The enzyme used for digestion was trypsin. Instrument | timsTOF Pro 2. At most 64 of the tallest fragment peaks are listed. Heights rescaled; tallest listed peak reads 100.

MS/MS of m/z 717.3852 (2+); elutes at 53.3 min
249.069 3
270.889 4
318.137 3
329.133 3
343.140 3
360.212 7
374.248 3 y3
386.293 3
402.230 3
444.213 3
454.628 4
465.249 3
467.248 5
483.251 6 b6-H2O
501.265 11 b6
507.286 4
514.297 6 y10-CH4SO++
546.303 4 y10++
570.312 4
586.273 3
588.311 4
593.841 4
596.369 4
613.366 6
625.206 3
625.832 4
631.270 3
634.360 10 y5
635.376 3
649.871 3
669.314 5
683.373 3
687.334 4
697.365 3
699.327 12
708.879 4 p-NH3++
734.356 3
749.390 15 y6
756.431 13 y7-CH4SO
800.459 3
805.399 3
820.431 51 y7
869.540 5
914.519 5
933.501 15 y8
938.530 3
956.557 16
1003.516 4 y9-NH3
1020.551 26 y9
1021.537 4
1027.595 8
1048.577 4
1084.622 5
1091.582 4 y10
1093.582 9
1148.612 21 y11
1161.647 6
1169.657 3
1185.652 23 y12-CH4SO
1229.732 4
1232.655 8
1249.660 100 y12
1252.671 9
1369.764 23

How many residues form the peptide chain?
14 residues long.

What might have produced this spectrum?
{"AITGASLADIM(ox)AKR": 0.99}

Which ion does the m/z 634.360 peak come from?
The peak at m/z 634.360 is y5: the last 5 residues (IMAKR), charge 1+.